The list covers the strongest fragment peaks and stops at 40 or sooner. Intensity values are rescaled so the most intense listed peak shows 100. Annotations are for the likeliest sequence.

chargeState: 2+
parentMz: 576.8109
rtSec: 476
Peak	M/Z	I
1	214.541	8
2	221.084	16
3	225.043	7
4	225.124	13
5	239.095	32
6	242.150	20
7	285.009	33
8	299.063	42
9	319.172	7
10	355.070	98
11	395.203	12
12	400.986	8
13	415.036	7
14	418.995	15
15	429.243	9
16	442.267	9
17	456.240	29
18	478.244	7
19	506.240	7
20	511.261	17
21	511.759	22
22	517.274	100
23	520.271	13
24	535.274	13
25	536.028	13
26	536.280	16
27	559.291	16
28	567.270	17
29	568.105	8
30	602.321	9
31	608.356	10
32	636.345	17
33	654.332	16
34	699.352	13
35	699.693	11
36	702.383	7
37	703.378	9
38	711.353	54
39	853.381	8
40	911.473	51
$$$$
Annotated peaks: b2-NH3 (225.12); b2 (242.15); y3 (319.17); K[+72.0211]GH internal (395.20); b3 (442.27); y8^2+ (456.24); y9-H2O^2+ (511.26); y9-NH3^2+ (511.76); y5 (517.27); y9^2+ (520.27); a5 (608.36); b5 (636.35); y6 (654.33); y7 (711.35); y8 (911.47)
Shortlist: {"LQK[+72.0211]GHPTGSR": "90%"}
PTMs: lactylation on K3; Mass error: +2.2 ppm; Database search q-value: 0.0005; Precursor neutral mass: 1151.607 Da; Order not shown by the fragments: P6-T7, G8-R10

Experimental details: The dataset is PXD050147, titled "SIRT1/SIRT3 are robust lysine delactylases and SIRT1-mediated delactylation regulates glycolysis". Biological source: Homo sapiens. Recorded for this sample: strain: HepG2; material: cells; health: hepatoblastoma; genotype: wild type; extract: lysine lactylation peptide enrichment (pan anti-Kla). The digestion used trypsin. Which instrument and fragmentation? Q Exactive HF and HCD.